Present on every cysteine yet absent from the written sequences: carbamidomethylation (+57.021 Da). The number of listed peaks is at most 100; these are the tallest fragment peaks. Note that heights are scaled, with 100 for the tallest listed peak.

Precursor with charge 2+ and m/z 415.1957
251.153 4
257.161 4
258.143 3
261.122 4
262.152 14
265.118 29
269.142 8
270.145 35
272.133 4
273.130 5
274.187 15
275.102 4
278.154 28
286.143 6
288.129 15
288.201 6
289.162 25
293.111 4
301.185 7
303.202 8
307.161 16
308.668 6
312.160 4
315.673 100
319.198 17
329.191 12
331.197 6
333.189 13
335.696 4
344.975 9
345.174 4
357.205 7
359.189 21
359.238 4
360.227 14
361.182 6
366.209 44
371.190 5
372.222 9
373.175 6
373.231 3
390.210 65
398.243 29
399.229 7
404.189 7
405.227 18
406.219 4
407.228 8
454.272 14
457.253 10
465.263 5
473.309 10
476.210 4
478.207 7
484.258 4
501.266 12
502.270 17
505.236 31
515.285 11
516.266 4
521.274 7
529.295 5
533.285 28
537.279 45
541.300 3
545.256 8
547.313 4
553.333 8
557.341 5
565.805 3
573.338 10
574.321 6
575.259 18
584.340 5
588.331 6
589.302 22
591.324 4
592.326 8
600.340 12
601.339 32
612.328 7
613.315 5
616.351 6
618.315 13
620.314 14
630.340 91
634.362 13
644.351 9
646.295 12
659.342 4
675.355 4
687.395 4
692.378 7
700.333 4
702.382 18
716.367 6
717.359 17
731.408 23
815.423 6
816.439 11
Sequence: EYFGASR [90%]
Elemental formula: C37H52N10O12
Matched intensity: 14%
Protein: Insulinase family protein (HNV28_14100, A0A7Y4IHK9)
Species: Myxococcus xanthus
Assigned peaks: y2 at 262.15 | a2 at 265.12 | y5(2+) at 269.14 | b2-18 at 275.10 | b2 at 293.11 | y3 at 333.19 | y4 at 390.21 | y5 at 537.28 | y6 at 700.33
Probably mixed in: TAKEDVELGGVK (3+, m/z 415.89): b3 at 301.19 | y3 at 303.20 | y5 at 473.31 | b5 at 545.26

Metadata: Biological source: Myxococcus xanthus. The sample: material: cells; treatment: biotin 100 µM and cephalexin 35 µg/ml; time: 4 h; medium: 1% CTT liquid medium; extract: streptavidin enrichment of biotinylated proteins, on-bead tryptic digest. Proteins were proteolysed with trypsin. Mass spectrometer: Orbitrap Exploris 480. Fragmentation method: HCD.